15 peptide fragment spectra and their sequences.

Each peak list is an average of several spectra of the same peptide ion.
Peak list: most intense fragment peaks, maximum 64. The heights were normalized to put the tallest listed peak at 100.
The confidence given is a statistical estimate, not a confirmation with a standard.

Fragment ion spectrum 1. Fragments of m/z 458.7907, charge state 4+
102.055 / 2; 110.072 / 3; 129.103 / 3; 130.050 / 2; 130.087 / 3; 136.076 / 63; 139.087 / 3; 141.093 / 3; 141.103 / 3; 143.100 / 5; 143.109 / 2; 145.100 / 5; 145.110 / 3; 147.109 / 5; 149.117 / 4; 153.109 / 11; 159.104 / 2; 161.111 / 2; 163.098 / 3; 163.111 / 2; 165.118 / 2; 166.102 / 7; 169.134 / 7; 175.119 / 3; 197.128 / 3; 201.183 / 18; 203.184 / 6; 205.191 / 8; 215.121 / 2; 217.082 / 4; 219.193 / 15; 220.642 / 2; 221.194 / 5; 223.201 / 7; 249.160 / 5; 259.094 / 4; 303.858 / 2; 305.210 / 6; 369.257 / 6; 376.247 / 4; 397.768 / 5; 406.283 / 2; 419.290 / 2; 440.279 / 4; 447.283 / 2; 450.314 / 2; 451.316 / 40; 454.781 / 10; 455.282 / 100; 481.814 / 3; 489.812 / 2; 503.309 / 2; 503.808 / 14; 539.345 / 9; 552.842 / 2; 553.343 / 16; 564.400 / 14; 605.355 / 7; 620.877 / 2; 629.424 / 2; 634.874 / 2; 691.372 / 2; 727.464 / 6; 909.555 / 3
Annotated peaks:
y1 +K(+304.21)	451.316
y2 +L	564.400
y3 +Y	727.464
b1^2 +(+304.21)-K(+304.21)	369.257
b2^2 +G	397.768
b3 +D	909.555
b3^2	455.282
b4^2 +P	503.808
b5^2 +V	553.343
b6^2 +Y	634.874
int. PV-CO	169.134
int. PV	197.128
imm(Y)	136.076
intact tag	305.210
Likeliest peptide: (+304.21)-K(+304.21)GDPVYLK(+304.21)
Assignment confidence: confident, 99%
Backbone bonds with an ion: 7 of 7

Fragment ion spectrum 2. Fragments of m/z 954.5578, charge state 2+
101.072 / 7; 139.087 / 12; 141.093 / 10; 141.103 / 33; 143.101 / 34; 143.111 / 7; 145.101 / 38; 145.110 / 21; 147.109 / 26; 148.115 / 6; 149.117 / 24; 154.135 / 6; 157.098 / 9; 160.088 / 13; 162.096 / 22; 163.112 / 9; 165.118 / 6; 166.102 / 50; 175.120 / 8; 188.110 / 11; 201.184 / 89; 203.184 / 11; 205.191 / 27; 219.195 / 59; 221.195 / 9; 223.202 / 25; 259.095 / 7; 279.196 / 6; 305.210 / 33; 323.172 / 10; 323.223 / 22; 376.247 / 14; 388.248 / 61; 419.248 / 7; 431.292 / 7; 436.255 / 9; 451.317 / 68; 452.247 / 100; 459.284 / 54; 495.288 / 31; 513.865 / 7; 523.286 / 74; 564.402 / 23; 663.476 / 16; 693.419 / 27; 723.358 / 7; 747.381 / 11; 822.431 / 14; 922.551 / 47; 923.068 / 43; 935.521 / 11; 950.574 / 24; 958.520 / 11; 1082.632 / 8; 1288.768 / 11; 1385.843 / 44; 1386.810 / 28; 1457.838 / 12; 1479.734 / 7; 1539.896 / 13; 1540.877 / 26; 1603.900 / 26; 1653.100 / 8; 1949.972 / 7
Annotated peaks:
y1 +K(+304.21)	451.317
y2 +L	564.402
y3 +V	663.476
y6 +SAE	950.574
y9 +PQI	1288.768
y10 +P	1385.843
y10^2	693.419
b1 +(+304.21)-M(+15.99)	452.247
b2 +A	523.286
b6	958.520
b11	1457.838
b2-CH4SO	459.284
a2	495.288
parent-CH4SO^2	922.551
int. PPQ	323.172
int. PPQI	436.255
imm(Q)	101.072
intact tag	305.210
parent-CH4SO^2 iso1	923.068
Likeliest peptide: (+304.21)-M(+15.99)APPQISAEVLK(+304.21)
Assignment confidence: confident, 99%
Backbone bonds with an ion: 7 of 11

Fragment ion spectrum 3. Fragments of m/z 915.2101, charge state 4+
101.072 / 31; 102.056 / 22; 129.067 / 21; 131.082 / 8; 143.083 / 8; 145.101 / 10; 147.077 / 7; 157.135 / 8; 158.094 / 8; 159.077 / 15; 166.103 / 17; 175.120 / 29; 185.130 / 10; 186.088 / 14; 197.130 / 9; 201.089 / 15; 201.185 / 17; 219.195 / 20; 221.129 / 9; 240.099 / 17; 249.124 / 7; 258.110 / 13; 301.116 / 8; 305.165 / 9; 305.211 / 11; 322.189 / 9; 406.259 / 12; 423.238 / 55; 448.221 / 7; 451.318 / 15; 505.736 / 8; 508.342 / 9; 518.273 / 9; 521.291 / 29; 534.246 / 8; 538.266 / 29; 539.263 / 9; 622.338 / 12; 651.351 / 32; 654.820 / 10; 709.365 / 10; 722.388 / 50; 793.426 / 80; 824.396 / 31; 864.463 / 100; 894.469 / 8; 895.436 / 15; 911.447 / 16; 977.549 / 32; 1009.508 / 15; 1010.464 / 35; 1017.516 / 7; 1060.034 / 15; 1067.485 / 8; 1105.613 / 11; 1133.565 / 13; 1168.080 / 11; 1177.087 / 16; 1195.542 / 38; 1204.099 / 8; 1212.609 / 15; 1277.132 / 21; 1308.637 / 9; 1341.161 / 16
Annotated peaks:
y1 +R	175.120
y2 +F	322.189
y3 +T	423.238
y4 +D	538.266
y5 +L	651.351
y6 +A	722.388
y7 +A	793.426
y8 +A	864.463
y9 +L	977.549
y10 +Q	1105.613
b1 +(+304.21)-T	406.259
b2 +D	521.291
b3 +T	622.338
b4 +S	709.365
b5 +D	824.396
b6 +A	895.436
b7 +D	1010.464
b8 +G	1067.485
b9 +Q	1195.542
b10 +I	1308.637
b14^2	911.447
b16^2 +PV	1009.508
b17^2 +T	1060.034
b18^2 +F	1133.565
b19^2 +S	1177.087
b20^2 +A	1212.609
b21^2 +E	1277.132
b22^2 +Q	1341.161
y1-NH3	158.094
y2-NH3	305.165
b19-H2O^2	1168.080
b20-NH3^2	1204.099
int. SA-CO	131.082
int. AA	143.083
int. LA-CO	157.135
int. SA	159.077
int. LA	185.130
int. GQ	186.088
int. PV	197.130
int. AE	201.089
int. TF-CO	221.129
int. EQ-H2O	240.099
int. TF	249.124
int. EQ	258.110
int. DGQ	301.116
imm(Q)	101.072
imm(E)	102.056
intact tag	305.211
y4 iso1	539.263
Likeliest peptide: (+304.21)-TDTSDADGQIVEERPVTFSAEQLAAALDTFR
Assignment confidence: confident, 99%
Backbone bonds with an ion: 26 of 30

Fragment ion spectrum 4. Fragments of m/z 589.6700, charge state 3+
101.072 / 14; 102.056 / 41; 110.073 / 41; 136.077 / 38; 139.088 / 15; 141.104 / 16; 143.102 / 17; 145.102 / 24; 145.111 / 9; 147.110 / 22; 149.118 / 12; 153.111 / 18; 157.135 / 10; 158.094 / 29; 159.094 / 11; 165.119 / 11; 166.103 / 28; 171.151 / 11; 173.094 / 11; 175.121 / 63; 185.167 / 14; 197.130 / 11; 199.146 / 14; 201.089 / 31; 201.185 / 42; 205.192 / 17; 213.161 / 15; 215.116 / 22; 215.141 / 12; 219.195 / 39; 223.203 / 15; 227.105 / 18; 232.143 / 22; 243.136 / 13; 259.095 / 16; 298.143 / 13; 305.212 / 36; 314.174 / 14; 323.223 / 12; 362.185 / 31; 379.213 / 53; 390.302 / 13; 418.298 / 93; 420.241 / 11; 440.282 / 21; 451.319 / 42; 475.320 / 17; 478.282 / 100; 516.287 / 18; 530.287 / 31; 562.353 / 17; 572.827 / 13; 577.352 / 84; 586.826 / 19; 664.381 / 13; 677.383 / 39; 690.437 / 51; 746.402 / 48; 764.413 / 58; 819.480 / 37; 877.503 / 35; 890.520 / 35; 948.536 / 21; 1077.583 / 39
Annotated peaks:
y1 +R	175.121
y2 +G	232.143
y3 +F	379.213
y4 +V	478.282
y5 +V	577.352
y6 +L	690.437
y7 +E	819.480
y8 +A	890.520
b1 +(+304.21)-L	418.298
b2 +G	475.320
b3 +S	562.353
b4 +N(+0.98)	677.383
b5 +S	764.413
b6 +L	877.503
b7 +A	948.536
b8 +E	1077.583
y1-NH3	158.094
y2-NH3	215.116
y3-NH3	362.185
b5-H2O	746.402
a1	390.302
int. VV-CO	171.151
int. AE-CO	173.094
int. LV-CO	185.167
int. VV	199.146
int. AE	201.089
int. LV	213.161
int. EL-CO	215.141
int. EL	243.136
int. LAE	314.174
imm(E)	102.056
intact tag	305.212
Likeliest peptide: (+304.21)-LGSN(+0.98)SLAELVVFGR
Assignment confidence: confident, 99%
Backbone bonds with an ion: 13 of 13

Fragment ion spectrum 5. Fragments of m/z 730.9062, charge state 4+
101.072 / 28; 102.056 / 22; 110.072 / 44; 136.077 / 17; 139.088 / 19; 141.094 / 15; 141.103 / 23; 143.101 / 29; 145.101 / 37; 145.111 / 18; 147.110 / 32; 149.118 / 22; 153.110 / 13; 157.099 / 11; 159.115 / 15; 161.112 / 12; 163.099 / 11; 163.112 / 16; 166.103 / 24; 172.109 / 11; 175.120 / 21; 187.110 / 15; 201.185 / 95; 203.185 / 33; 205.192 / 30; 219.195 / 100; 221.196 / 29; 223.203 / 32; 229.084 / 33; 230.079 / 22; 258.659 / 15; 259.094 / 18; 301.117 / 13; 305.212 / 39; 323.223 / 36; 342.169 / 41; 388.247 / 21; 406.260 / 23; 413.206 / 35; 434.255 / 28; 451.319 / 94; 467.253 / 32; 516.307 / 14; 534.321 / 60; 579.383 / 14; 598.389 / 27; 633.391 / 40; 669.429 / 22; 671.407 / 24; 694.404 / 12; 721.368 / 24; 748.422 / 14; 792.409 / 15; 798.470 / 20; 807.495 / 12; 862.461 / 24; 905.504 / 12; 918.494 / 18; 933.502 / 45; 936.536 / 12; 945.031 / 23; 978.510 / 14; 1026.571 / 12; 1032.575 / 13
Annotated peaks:
y1 +K(+304.21)	451.319
y2 +F	598.389
y3 +A	669.429
y4 +E	798.470
y6 +DI	1026.571
y11^2	945.031
b1 +(+304.21)-T	406.260
b2 +Q	534.321
b3 +V	633.391
b4 +N(+0.98)	748.422
b5 +N	862.461
b6 +A	933.502
b7 +V	1032.575
b2-H2O	516.307
a6	905.504
int. N(+0.98)NA	301.117
int. DEK(+304.21)D	792.409
imm(Q)	101.072
imm(E)	102.056
intact tag	305.212
Likeliest peptide: (+304.21)-TQVN(+0.98)NAVSVDEK(+304.21)DIEAFK(+304.21)
Assignment confidence: probable, 90%
Not ruled out: (+304.21)-TQVNN(+0.98)AVSVDEK(+304.21)DIEAFK(+304.21), unlikely, 10%
Backbone bonds with an ion: 12 of 17

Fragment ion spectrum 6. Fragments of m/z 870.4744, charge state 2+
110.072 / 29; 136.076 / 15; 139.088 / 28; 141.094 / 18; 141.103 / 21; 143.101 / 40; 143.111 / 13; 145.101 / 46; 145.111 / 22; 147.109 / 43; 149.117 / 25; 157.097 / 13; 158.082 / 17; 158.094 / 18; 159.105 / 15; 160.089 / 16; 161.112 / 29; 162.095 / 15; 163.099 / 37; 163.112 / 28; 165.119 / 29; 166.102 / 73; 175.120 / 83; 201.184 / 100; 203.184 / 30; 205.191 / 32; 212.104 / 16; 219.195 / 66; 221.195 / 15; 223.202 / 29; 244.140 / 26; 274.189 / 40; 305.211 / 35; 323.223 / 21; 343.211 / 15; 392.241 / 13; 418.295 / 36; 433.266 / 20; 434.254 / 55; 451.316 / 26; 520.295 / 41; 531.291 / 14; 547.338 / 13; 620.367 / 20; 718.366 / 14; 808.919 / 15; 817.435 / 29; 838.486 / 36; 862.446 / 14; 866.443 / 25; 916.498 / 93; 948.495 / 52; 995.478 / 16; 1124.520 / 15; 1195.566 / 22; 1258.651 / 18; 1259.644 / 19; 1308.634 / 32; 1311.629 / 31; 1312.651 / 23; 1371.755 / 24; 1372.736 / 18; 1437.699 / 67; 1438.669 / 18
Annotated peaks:
y1 +R	175.120
y3 +AP	343.211
y9	948.495
y10^2 +L	531.291
b1 +(+304.21)-L	418.295
y1-NH3	158.094
y12-CH4SO	1258.651
parent-CH4SO^2	838.486
intact tag	305.211
y12-CH4SO iso1	1259.644
Likeliest peptide: (+304.21)-LM(+15.99)NLPAPNPEAPR
Assignment confidence: probable, 90%
Backbone bonds with an ion: 5 of 12

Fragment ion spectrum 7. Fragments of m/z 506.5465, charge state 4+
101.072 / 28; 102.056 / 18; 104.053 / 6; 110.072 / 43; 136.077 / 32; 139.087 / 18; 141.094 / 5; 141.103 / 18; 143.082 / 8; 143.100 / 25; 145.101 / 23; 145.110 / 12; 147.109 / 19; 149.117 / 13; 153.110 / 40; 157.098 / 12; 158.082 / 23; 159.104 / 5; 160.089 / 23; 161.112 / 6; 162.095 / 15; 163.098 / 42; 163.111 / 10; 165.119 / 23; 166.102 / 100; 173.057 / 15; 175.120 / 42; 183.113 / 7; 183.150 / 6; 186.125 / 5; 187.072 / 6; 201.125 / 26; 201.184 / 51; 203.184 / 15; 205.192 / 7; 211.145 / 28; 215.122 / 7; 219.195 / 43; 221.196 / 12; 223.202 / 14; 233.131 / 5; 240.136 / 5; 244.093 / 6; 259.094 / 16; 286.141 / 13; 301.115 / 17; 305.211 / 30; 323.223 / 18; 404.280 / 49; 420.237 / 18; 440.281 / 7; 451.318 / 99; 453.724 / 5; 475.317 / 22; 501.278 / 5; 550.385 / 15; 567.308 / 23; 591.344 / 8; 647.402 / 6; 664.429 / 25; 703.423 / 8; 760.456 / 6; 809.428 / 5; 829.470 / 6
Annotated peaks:
y1 +K(+304.21)	451.318
y2 +V	550.385
y3 +N	664.429
b1 +(+304.21)-V	404.280
b2 +A	475.317
b4 +N(+0.98)L	703.423
b5 +G	760.456
y3-NH3	647.402
b6-H2O	829.470
imm(Q)	101.072
intact tag	305.211
Likeliest peptide: (+304.21)-VAN(+0.98)LGSLGDQVNVK(+304.21)
Assignment confidence: confident, 99%
Backbone bonds with an ion: 7 of 13

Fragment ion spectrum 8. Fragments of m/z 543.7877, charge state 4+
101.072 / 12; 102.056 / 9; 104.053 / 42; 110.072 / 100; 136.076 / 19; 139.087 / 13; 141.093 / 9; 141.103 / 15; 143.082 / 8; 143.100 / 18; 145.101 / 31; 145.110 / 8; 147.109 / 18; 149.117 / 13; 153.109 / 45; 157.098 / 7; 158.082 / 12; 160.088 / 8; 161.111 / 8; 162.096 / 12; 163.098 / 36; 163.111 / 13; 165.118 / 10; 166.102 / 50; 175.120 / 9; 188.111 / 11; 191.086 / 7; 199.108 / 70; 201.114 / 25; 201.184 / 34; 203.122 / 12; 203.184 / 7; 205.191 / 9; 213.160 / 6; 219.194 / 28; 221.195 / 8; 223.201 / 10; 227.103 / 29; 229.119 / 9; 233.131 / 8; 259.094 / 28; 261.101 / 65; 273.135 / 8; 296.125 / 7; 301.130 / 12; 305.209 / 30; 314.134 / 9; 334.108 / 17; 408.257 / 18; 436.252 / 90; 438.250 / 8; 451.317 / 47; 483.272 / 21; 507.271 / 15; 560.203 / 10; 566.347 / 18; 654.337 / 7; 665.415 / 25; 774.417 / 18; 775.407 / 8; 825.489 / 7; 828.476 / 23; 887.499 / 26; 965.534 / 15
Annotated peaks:
y1 +K(+304.21)	451.317
y2 +D	566.347
y3 +V	665.415
y4 +Y	828.476
y5 +H	965.534
y5^2	483.272
b1 +(+304.21)-M	436.252
a1	408.257
int. PES-H2O	296.125
int. PES	314.134
int. SMD	334.108
int. PESMD	560.203
imm(E)	102.056
imm(M)	104.053
imm(H)	110.072
imm(Y)	136.076
intact tag	305.209
Likeliest peptide: (+304.21)-MPESMDIVHYVDK(+304.21)
Assignment confidence: confident, 99%
Backbone bonds with an ion: 6 of 12

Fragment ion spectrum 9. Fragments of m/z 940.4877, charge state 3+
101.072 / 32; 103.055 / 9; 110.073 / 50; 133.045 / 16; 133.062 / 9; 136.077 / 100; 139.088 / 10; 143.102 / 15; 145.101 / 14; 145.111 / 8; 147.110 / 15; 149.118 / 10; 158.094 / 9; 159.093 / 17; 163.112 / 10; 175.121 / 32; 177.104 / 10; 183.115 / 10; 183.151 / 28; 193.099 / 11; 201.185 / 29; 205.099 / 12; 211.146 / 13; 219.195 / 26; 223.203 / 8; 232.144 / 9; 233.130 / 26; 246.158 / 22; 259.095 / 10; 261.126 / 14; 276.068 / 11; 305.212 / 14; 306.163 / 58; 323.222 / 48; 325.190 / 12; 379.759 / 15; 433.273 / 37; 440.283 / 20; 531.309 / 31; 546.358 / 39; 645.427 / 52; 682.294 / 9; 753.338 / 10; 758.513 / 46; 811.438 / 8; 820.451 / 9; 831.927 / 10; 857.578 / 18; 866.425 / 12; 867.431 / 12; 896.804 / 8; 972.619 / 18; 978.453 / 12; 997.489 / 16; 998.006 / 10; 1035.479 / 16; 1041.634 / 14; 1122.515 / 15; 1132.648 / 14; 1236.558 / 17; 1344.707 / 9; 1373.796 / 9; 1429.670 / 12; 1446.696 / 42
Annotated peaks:
y1 +R	175.121
y2 +M	306.163
y5 +FND	682.294
y6 +A	753.338
y8 +PQ	978.453
y9 +G	1035.479
y10 +S	1122.515
y11 +N	1236.558
y13 +PL	1446.696
b1 +(+304.21)-Q	433.273
b2 +I	546.358
b3 +V	645.427
b4 +L	758.513
b5 +V	857.578
b6 +D	972.619
b7 +C(+57.02)	1132.648
b9 +LQ	1373.796
y1-NH3	158.094
y13-NH3	1429.670
int. PLN	325.190
imm(Q)	101.072
imm(C(cam))	133.045
intact tag	305.212
Likeliest peptide: (+304.21)-QIVLVDC(+57.02)LQPLNSGPQAFNDMR
Assignment confidence: confident, 99%
Backbone bonds with an ion: 16 of 21

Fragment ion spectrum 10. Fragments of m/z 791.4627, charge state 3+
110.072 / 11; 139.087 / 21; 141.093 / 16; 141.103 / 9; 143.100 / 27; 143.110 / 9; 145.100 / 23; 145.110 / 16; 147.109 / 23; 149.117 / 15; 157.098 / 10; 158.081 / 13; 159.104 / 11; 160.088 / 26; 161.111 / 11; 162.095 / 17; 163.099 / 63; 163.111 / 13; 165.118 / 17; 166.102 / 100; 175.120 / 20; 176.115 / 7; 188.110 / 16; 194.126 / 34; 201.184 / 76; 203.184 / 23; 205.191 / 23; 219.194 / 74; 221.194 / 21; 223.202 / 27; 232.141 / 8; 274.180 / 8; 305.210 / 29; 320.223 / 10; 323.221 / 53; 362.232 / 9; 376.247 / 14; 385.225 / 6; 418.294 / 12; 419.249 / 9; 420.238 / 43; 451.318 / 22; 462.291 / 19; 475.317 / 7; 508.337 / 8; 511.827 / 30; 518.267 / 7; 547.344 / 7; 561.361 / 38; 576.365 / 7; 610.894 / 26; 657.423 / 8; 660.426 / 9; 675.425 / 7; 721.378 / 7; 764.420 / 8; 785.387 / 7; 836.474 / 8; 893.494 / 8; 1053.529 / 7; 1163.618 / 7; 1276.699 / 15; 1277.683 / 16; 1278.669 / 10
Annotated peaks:
y1 +K(+304.21)	451.318
y2 +G	508.337
y6	836.474
y7 +G	893.494
y8 +C(+57.02)	1053.529
b3^2 +(+304.21)-K(+304.21)GE	462.291
b4^2 +V	511.827
b5^2 +V	561.361
b6^2 +V	610.894
b7^2 +V	660.426
y8-H2O^2	518.267
intact tag	305.210
Likeliest peptide: (+304.21)-K(+304.21)GEVVVVC(+57.02)GPSGSGK(+304.21)
Assignment confidence: probable, 90%
Backbone bonds with an ion: 9 of 14

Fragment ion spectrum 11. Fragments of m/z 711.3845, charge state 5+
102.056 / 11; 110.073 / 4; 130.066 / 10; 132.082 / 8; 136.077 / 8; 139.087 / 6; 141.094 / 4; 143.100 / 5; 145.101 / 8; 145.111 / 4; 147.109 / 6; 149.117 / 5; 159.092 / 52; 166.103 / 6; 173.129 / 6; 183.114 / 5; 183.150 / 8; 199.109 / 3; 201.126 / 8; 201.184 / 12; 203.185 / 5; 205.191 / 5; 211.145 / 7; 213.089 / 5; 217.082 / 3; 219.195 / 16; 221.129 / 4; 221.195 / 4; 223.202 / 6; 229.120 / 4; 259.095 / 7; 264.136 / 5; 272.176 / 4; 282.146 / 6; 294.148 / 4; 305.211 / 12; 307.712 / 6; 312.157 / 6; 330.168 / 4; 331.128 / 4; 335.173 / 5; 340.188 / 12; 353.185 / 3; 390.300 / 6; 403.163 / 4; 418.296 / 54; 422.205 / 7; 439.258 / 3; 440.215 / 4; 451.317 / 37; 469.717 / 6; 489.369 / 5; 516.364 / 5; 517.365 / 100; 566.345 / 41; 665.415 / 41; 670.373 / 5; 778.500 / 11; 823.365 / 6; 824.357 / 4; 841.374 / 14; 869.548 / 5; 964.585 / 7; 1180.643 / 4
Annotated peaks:
y1 +K(+304.21)	451.317
y2 +D	566.345
y3 +V	665.415
y4 +I	778.500
y5 +W	964.585
y7 +SE	1180.643
b1 +(+304.21)-I	418.296
b2 +V	517.365
b6	869.548
a1	390.300
a2	489.369
int. VT-CO	173.129
int. VT-H2O	183.114
int. PL-CO	183.150
int. VT	201.126
int. PL	211.145
int. DP	213.089
int. SE	217.082
int. EV	229.120
int. PPS-H2O	264.136
int. PPS	282.146
int. EVT-H2O	312.157
int. EVT	330.168
int. TND	331.128
int. PLE	340.188
int. PPSA	353.185
int. SEW	403.163
int. PLEV	439.258
int. NDPL	440.215
imm(E)	102.056
imm(W)	159.092
intact tag	305.211
Likeliest peptide: (+304.21)-IVPPSASATNDPLEVTVETFSEWIVDK(+304.21)
Assignment confidence: probable, 90%
Backbone bonds with an ion: 9 of 26

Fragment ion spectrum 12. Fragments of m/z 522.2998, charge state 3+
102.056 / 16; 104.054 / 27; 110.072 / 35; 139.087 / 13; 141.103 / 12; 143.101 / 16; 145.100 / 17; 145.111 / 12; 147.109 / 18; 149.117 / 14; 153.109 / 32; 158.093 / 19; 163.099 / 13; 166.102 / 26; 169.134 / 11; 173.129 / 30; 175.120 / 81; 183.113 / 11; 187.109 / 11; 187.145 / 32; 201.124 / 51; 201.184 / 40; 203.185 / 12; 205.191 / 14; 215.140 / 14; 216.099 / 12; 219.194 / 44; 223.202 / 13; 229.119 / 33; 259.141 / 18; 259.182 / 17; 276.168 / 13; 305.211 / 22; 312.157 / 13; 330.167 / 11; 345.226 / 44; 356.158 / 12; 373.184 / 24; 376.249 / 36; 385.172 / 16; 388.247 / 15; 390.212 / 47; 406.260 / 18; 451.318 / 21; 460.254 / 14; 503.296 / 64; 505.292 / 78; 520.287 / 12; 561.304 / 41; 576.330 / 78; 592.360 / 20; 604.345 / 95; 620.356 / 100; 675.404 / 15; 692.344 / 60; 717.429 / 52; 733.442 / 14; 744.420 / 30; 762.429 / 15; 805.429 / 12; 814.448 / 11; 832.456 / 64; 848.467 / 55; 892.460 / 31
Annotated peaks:
y1 +R	175.120
y2 +T	276.168
y3 +N	390.212
y4 +I	503.296
y5 +T	604.345
y6 +L	717.429
y7 +D	832.456
b1 +(+304.21)-T	406.260
b3 +DV	620.356
b4 +L	733.442
b5 +D	848.467
y1-NH3	158.093
y2-NH3	259.141
y3-NH3	373.184
y7-H2O	814.448
a3	592.360
int. DLT-H2O	312.157
int. DLT	330.167
intact tag	305.211
Likeliest peptide: (+304.21)-TDVLDLTINTR
Assignment confidence: confident, 99%
Backbone bonds with an ion: 9 of 10

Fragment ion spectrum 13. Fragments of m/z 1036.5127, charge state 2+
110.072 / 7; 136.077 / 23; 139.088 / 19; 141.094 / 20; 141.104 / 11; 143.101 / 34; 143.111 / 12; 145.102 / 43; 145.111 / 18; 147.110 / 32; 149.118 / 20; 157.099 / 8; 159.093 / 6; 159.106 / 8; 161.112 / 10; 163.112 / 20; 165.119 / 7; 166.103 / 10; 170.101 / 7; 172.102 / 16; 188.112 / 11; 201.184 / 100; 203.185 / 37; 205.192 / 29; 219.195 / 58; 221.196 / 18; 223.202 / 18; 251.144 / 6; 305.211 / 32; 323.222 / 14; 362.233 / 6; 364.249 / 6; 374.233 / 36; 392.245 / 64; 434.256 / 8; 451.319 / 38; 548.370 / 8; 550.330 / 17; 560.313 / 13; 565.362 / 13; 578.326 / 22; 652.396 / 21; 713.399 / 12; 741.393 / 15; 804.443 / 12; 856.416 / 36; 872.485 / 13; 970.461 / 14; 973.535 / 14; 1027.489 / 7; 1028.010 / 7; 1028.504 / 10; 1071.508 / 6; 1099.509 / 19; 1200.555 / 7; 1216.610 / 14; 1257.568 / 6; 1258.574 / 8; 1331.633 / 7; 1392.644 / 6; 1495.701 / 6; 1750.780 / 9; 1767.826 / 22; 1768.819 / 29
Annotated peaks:
y1 +K(+304.21)	451.319
y2 +N	565.362
y3 +S	652.396
y5 +GY	872.485
y6 +T	973.535
y8 +NE	1216.610
y9 +D	1331.633
b1 +(+304.21)-S	392.245
b2 +W	578.326
b3 +Y	741.393
b4 +D	856.416
b5 +N	970.461
b6 +E	1099.509
b7 +T	1200.555
b8 +G	1257.568
b2-H2O	560.313
a1	364.249
a2	550.330
a3	713.399
a6	1071.508
parent-NH3^2	1028.010
imm(Y)	136.077
imm(W)	159.093
intact tag	305.211
parent-NH3^2 iso1	1028.504
b8 iso1	1258.574
Likeliest peptide: (+304.21)-SWYDNETGYSNK(+304.21)
Assignment confidence: confident, 99%
Backbone bonds with an ion: 11 of 11

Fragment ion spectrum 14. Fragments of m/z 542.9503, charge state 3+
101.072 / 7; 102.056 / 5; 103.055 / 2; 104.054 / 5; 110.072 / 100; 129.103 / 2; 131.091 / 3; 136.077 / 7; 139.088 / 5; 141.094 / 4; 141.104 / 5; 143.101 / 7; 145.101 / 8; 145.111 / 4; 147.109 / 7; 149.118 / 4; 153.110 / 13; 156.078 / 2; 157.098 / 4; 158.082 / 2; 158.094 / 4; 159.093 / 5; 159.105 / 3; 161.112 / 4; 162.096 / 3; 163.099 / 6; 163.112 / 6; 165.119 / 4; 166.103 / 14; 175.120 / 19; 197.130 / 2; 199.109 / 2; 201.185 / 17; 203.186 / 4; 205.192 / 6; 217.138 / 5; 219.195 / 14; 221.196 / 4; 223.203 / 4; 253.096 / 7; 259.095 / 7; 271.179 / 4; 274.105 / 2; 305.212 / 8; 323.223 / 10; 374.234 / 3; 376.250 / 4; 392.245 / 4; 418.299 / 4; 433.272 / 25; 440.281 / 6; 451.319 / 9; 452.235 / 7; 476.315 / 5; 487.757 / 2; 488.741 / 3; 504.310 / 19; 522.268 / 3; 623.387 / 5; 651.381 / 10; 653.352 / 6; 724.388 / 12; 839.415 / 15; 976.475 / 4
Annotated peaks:
y1 +R	175.120
y5	653.352
y6 +A	724.388
y7 +D	839.415
y8 +H	976.475
y8^2	488.741
b1 +(+304.21)-Q	433.272
b2 +A	504.310
b3 +F	651.381
b5^2 +HD	452.235
b6^2 +A	487.757
y1-NH3	158.094
y2-NH3	271.179
b7-H2O^2	522.268
a2	476.315
a3	623.387
int. HD	253.096
int. DAS	274.105
imm(Q)	101.072
imm(M)	104.054
imm(H)	110.072
intact tag	305.212
Likeliest peptide: (+304.21)-QAFHDASFMLR
Assignment confidence: confident, 99%
Backbone bonds with an ion: 7 of 10

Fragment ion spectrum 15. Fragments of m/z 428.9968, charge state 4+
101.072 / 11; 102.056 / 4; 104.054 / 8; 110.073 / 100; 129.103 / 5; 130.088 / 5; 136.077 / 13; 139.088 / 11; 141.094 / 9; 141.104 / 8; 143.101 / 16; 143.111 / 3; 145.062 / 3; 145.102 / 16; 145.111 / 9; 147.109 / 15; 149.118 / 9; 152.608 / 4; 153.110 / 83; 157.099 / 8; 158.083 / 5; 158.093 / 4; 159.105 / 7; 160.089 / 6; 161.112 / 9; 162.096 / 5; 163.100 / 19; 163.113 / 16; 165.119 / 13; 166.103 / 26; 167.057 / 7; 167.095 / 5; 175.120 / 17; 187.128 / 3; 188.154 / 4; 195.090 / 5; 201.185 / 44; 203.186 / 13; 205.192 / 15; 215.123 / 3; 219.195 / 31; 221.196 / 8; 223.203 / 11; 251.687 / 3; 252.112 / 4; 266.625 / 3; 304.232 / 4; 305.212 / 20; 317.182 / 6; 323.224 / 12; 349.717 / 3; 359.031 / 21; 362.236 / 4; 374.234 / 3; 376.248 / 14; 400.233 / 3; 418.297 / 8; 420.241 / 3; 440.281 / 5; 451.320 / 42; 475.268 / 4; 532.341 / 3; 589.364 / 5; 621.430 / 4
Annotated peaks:
y1 +K(+304.21)	451.320
y3 +GL	621.430
b1 +(+304.21)-L	418.297
b3 +GG	532.341
b4 +G	589.364
int. GGH	252.112
imm(H)	110.073
intact tag	305.212
Likeliest peptide: (+304.21)-LGGGHGGHN(+0.98)GLK(+304.21)
Assignment confidence: probable, 90%
Backbone bonds with an ion: 5 of 11

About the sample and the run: The sample was sourced from Escherichia coli. Fragmentation = HCD.